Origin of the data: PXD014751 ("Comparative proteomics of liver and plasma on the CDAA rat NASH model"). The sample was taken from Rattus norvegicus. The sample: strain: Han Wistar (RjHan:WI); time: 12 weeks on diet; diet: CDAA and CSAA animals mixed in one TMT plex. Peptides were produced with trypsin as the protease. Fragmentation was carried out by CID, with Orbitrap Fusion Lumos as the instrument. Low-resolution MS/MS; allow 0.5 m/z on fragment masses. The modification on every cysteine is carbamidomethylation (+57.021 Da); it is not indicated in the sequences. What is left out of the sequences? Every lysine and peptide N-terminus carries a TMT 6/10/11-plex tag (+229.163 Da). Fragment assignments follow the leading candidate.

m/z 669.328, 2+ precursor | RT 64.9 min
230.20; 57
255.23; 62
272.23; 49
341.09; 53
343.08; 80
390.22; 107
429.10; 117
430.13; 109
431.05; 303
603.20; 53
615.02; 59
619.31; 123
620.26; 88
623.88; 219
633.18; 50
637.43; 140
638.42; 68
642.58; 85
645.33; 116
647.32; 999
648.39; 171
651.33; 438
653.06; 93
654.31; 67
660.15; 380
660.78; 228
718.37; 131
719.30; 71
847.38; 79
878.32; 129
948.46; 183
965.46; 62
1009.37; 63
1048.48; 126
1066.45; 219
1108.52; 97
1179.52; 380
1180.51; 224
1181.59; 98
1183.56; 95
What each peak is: 272.23 y2, 620.26 y5, 847.38 y7, 948.46 y8, 390.22 b1, 619.31 b3, 718.37 b4, 878.32 b5, 965.46 b6, 1066.45 b7, 255.23 y2-NH3, 603.20 y5-NH3, 1048.48 b7-H2O, 660.15 parent-H2O²⁺
Sequence: CTQVCSTPR [0.99]
Elemental formula: C50[13C]4H93N16[15N]O18S2 | Matched intensity: 29% | Backbone bonds with an ion: 7 of 8 | From protein: Kinectin 1 (Ktn1, A0A8I6A4W2) | Protein positions: 894-902 | Organism: Rattus norvegicus